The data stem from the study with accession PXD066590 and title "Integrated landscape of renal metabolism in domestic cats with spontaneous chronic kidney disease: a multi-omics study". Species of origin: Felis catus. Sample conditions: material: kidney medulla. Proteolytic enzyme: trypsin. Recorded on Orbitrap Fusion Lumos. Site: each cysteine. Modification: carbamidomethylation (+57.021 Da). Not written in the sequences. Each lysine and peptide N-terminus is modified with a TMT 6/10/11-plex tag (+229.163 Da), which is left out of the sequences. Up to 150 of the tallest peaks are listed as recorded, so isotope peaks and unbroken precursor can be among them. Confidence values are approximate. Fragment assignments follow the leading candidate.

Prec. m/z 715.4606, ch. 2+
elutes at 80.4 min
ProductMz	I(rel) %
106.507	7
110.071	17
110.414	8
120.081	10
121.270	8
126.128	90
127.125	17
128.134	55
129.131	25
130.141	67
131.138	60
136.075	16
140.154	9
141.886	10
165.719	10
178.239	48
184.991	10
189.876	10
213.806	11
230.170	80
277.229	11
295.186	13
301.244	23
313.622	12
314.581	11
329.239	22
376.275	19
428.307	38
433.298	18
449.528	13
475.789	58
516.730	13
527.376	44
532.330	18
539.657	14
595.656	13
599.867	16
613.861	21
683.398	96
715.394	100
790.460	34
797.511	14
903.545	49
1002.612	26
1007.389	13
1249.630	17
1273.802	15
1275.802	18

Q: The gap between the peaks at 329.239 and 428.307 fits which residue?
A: Gap of 99.068 observed, consistent with residue mass 99.068 for valine (V).

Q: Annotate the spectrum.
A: 376.275: y1 +K, 433.298: y2 +G, 790.460: y7, 903.545: y8 +L, 1002.612: y9 +V, 329.239: b1 +V, 428.307: b2 +V, 527.376: b3 +V, 301.244: a1, 230.170: intact tag, 126.128: reporter, 127.125: reporter, 128.134: reporter, 129.131: reporter, 130.141: reporter, 131.138: reporter

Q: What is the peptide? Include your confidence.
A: VVVLGSGGVGK 99%

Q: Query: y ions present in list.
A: y1, y2, y7, y8 and y9.

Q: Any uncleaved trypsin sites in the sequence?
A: No.

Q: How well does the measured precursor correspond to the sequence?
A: The calculated m/z comes out at 715.4608, for an error of -0.2 ppm.